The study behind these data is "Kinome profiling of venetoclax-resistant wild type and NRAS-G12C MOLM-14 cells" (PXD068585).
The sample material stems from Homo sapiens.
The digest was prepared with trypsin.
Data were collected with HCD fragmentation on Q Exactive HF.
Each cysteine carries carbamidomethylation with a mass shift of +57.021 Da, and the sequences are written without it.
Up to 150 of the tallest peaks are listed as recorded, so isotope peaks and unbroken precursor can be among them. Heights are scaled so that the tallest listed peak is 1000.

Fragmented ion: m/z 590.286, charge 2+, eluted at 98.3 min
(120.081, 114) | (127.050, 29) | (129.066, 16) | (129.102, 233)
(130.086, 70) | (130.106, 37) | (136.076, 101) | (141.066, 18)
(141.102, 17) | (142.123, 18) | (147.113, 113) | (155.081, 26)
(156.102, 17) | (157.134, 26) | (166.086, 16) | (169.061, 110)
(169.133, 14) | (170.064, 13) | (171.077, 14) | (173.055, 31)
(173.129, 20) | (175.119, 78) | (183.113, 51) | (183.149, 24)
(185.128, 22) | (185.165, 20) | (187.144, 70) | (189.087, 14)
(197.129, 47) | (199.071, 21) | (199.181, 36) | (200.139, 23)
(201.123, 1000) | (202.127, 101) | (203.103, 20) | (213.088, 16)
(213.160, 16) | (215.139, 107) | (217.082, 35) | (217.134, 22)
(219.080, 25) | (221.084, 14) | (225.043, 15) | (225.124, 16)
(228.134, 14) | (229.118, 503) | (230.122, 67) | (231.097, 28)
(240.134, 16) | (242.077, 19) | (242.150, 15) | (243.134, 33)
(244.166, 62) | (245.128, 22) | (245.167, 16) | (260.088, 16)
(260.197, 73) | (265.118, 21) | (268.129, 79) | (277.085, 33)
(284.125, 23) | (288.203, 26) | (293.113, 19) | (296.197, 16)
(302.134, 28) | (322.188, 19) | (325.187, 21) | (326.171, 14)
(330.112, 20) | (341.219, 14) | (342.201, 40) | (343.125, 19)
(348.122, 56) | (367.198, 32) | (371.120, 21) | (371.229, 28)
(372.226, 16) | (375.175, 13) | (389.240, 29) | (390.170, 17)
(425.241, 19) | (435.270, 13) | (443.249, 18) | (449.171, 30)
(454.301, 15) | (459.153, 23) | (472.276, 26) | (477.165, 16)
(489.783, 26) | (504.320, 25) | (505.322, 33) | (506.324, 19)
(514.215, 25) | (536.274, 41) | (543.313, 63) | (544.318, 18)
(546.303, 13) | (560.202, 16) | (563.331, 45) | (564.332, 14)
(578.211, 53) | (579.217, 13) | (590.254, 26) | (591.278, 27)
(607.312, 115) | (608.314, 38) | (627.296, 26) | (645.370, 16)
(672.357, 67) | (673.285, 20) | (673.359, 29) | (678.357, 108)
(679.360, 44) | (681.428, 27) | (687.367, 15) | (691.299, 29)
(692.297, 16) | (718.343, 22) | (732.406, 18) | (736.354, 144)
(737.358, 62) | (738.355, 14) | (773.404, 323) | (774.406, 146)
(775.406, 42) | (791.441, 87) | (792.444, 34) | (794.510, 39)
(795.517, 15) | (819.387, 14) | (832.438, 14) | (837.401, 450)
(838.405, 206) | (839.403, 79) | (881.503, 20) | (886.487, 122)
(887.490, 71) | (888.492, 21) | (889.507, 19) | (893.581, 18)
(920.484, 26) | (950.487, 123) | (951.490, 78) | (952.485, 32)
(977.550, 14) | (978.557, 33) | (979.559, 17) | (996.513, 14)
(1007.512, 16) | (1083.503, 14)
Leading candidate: GDSEIDQLFR
Confidence: 0.90
Mods: none; Theoretical neutral mass: 1178.5568 Da; Matched intensity: 9%; Bonds covered: 8 of 9; Termini: one end was not made by the enzyme
Peak annotations:
120.081: Imm-F
678.357: y5
791.441: y6
175.119: y1
563.331: y4
679.360: y5 iso1
792.444: y6 iso1
173.055: b2
920.484: y7
371.120: b4-18
322.188: y2
242.077: b3-18
260.088: b3
1007.512: y8
564.332: y4 iso1
546.303: y4-17
435.270: y3